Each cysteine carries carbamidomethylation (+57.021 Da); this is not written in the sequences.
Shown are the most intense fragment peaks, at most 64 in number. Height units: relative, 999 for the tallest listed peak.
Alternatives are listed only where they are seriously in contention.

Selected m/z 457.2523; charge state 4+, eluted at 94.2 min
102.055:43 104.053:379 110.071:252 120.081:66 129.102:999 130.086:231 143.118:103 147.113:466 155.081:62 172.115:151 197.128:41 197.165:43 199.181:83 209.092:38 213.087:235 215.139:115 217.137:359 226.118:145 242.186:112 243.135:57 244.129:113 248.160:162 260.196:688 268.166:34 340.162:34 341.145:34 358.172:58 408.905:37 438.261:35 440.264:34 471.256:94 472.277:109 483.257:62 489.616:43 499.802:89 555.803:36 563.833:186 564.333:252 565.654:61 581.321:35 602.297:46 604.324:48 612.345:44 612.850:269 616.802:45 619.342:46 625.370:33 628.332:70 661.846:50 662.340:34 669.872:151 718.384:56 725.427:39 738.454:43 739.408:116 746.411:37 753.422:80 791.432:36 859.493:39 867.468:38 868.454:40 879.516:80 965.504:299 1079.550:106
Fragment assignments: 147.11 (y1 +K) | 260.20 (y2 +I) | 472.28 (y4 +PD) | 499.80 (y9^2) | 612.85 (y11^2 +PE) | 408.91 (y11^3) | 669.87 (y12^2 +N) | 489.62 (y13^3 +K) | 791.43 (y14^2 +D) | 565.65 (y15^3 +L) | 602.30 (b5) | 628.33 (b11^2) | 129.10 (y1-H2O) | 130.09 (y1-NH3) | 242.19 (y2-H2O) | 217.14 (a2) | 197.13 (int(VP)) | 213.09 (int(PD)) | 244.13 (int(DK)) | 341.15 (int(NPE)) | 358.17 (int(DKN)) | 471.26 (int(LDKN)) | 102.06 (imm(E)) | 104.05 (imm(M))
Candidates:
1. MLDKNPETRIGVPDIK (confidence 0.99)
Modifications: none
Precursor error: +1.8 ppm
Explained intensity: 59%
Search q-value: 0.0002
Source protein: Calcium/calmodulin-dependent protein kinase kinase 1 (CAMKK1, Q8N5S9)
Location: 389-404
Stretches of unproven order: P6-E7, T8-G11, P13-D14

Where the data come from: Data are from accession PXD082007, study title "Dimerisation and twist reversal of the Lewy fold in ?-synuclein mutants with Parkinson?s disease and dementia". The sample under study is from Homo sapiens. The protease here was trypsin. Spectra were acquired by HCD fragmentation.